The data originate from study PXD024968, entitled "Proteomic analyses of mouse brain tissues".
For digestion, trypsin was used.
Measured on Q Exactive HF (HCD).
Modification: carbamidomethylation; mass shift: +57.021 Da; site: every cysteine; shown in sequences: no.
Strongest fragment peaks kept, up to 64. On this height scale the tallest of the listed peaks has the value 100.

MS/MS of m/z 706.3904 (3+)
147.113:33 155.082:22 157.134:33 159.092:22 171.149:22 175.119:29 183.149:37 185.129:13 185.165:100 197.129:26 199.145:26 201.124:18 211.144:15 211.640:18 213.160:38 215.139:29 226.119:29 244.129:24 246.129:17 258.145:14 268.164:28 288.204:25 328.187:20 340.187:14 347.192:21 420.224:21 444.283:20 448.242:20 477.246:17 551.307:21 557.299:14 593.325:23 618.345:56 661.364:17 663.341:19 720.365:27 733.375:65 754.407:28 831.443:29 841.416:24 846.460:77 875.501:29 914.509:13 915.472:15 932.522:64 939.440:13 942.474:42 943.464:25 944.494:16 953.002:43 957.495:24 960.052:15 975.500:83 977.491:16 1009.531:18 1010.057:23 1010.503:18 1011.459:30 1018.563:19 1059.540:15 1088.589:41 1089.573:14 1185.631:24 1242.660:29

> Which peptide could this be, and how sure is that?
* VLDKPGPPAGPLEIN[Deamidated]GLTAEK (99%)

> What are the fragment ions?
147.113 (y1), 347.192 (y3), 448.242 (y4), 618.345 (y6), 733.375 (y7), 846.460 (y8), 975.500 (y9), 1088.589 (y10), 1185.631 (y11), 593.325 (y11++), 1242.660 (y12), 754.407 (y15++), 831.443 (y17++), 953.002 (y19++), 213.160 (b2), 328.187 (b3), 875.501 (b9), 932.522 (b10), 258.145 (y2-H2O), 957.495 (y9-H2O), 944.494 (y19-NH3++), 268.164 (b5-H2O++), 914.509 (b10-H2O), 185.165 (a2), 155.082 (PG internal), 183.149 (PL-CO internal), 197.129 (LT-H2O internal), 211.144 (PL internal), 215.139 (LT internal), 226.119 (PAG internal), 244.129 (DK internal), 340.187 (PLE internal), 420.224 (PGPPA internal), 477.246 (PGPPAG internal)

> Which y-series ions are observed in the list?
y1, y3, y4, y6, y7, y8, y9, y10, y11, y12, y15, y17 and y19.

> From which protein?
Titin (Ttn, A2ASS6), residues 27668 to 27688.